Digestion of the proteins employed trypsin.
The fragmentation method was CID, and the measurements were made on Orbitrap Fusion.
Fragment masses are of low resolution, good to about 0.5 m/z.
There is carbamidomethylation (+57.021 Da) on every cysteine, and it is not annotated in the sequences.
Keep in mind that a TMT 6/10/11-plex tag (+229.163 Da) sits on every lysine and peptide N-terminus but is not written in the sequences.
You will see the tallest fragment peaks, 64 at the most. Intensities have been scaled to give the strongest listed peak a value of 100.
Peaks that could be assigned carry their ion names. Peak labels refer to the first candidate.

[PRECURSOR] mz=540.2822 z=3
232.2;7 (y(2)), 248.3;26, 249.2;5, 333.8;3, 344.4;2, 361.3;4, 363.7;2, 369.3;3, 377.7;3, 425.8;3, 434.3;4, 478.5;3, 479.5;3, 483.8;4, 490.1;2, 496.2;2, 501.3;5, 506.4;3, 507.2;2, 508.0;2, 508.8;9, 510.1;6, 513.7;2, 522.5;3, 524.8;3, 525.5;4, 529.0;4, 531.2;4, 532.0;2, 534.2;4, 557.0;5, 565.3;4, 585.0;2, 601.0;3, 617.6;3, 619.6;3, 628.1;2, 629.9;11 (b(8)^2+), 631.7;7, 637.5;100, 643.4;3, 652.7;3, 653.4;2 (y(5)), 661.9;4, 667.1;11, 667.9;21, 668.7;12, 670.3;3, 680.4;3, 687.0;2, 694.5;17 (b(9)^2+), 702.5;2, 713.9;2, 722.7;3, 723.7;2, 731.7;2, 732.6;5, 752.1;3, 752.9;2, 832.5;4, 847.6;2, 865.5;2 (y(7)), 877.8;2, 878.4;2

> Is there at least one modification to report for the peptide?
No, none.

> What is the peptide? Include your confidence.
RHCAIVYEEGR, firm, 99%

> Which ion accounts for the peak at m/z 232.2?
m/z 232.2 is due to y(2), that is, the last 2 residues (GR), charge 1+.

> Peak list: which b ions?
b8 and b9.

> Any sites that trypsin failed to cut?
The count is 1, after R1.

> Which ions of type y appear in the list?
y2, y5 and y7.